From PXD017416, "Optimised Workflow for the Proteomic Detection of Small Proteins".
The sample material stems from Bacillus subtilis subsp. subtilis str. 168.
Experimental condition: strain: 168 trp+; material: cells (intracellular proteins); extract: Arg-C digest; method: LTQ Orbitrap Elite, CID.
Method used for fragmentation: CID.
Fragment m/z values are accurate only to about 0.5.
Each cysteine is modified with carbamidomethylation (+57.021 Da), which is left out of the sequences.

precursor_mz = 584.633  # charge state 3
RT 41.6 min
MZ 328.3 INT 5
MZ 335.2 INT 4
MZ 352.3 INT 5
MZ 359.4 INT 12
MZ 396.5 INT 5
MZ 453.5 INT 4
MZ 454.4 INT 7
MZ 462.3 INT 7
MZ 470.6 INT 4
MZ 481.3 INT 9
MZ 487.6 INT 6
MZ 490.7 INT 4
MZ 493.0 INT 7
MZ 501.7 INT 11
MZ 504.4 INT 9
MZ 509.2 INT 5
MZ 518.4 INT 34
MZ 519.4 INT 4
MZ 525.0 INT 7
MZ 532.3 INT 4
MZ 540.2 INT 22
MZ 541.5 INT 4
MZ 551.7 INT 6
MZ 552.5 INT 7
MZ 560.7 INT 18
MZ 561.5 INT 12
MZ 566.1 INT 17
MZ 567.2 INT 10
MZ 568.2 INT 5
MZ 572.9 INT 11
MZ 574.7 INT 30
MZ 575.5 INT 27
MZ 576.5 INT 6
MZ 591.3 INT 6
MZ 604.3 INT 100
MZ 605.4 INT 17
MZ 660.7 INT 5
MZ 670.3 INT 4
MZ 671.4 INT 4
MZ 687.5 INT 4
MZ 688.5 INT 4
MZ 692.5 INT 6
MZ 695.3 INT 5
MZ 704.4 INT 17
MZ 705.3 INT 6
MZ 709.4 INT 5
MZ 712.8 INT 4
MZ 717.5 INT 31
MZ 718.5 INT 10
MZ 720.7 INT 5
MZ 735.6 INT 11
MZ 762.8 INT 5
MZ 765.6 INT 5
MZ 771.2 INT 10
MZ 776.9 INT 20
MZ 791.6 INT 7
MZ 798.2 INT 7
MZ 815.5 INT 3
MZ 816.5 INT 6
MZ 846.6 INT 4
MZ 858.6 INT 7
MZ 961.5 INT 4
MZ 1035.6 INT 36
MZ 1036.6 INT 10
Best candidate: KSVFEISDEIN(deam)GLATK [favoured]
Fragment assignments: 604.3 [y6]; 717.5 [y7]; 359.4 [y7²⁺]; 846.6 [y8]; 961.5 [y9]; 481.3 [y9²⁺]; 525.0 [y10²⁺]; 462.3 [b4]; 591.3 [b5]; 704.4 [b6]; 791.6 [b7]; 1035.6 [b9]; 518.4 [b9²⁺]; 574.7 [b10²⁺]; 687.5 [b6-NH3]; 566.1 [b10-H2O²⁺]; 605.4 [y6 isotope]; 705.3 [b6 isotope]; 718.5 [y7 isotope]; 1036.6 [b9 isotope]